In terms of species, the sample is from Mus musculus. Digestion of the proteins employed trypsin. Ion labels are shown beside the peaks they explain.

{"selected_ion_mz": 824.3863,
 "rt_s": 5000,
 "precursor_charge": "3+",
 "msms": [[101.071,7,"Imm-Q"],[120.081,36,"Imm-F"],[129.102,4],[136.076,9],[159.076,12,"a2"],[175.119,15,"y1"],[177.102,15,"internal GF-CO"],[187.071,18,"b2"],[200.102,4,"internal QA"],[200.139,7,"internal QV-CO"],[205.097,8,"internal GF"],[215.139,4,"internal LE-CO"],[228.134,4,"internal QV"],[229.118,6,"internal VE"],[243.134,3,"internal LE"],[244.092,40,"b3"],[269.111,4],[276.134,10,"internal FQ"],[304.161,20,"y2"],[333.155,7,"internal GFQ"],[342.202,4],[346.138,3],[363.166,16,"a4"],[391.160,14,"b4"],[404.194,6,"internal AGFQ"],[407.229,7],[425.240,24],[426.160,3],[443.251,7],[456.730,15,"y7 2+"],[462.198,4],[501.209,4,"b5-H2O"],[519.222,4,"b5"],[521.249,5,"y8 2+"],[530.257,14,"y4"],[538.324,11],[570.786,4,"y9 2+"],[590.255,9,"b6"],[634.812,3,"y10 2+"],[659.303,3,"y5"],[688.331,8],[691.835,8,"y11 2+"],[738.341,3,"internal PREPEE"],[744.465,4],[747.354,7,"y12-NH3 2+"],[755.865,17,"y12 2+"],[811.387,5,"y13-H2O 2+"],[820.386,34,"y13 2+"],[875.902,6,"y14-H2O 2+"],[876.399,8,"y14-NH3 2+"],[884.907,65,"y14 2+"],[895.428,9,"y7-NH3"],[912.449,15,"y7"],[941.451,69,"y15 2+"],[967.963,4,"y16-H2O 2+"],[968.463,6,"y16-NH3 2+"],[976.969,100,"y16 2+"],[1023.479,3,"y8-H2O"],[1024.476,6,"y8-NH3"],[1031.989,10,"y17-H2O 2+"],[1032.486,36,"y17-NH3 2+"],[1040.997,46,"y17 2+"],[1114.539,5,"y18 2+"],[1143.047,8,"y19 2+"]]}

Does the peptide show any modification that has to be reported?
Modifications to report: none.

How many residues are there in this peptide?
Its length is 21 residues.

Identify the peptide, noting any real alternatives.
DAGFQALEEQNQVEPREPEER
Probability: 0.99